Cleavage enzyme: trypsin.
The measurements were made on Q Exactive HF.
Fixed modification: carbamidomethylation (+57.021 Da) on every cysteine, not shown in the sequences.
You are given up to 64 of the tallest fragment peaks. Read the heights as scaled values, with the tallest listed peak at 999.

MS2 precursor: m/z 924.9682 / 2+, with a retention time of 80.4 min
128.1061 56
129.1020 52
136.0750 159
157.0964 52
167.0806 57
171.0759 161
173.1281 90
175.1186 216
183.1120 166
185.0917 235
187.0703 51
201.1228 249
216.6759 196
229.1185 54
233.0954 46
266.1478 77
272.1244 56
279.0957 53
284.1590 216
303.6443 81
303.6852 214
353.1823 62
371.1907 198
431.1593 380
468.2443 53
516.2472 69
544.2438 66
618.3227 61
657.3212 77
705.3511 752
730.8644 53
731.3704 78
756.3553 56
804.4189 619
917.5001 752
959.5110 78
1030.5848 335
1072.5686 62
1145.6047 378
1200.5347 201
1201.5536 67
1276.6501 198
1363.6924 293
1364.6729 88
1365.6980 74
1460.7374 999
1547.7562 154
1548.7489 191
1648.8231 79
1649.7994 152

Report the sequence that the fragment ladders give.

With m/z 924.9682 and charge 2+, the precursor has a neutral mass of 1847.922 Da.

y series, reading in from the C-terminus, initial value water plus a proton (19.018):
y1 175.1186: +156.1008 = R
y(n) 618.3227: +443.2041 = a gap (residues unknown)
y(n) 705.3511: +87.0284 = S
y(n) 804.4189: +99.0678 = V
y(n) 917.5001: +113.0812 = L/I
y(n) 1030.5848: +113.0847 = L/I
y(n) 1145.6047: +115.0199 = D
y(n) 1276.6501: +131.0454 = M
y(n) 1363.6924: +87.0423 = S
y(n) 1460.7374: +97.0450 = P
y(n) 1547.7562: +87.0188 = S
y(n) 1648.8231: +101.0669 = T
How far from the last y ion to MH+? 200.11 = a gap that fits L/I + S, or T + V (order open)

What the steps support is [gap 200.11]TSPSMDLLVS[gap 443.2041]R; they leave the rest open. Any L could be I.

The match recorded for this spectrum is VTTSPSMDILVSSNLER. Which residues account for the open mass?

200.11: VT, 200.116 by calculation
443.2041: SNLE, 443.202 by calculation
The whole peptide comes to 1847.930 Da, against 1847.922 measured.

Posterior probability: 99%
Explained peaks: int(SP-CO) (157.0964), int(SP-H2O) (167.0806), a2 (173.1281), y1 (175.1186), b2-H2O (183.1120), int(SP) (185.0917), b2 (201.1228), int(DI) (229.1185), int(SPS) (272.1244), b3-H2O (284.1590), b4-H2O (371.1907), int(PSMD) (431.1593), b5-H2O (468.2443), int(PSMDI) (544.2438), y5 (618.3227), int(PSMDIL) (657.3212), y6 (705.3511), y13 2+ (730.8644), y13 2+ isotope (731.3704), y7 (804.4189), y8 (917.5001), y9 (1030.5848), y10 (1145.6047), y11 (1276.6501), y12 (1363.6924), y13 (1460.7374), y14 (1547.7562), y14 isotope (1548.7489), y15 (1648.8231)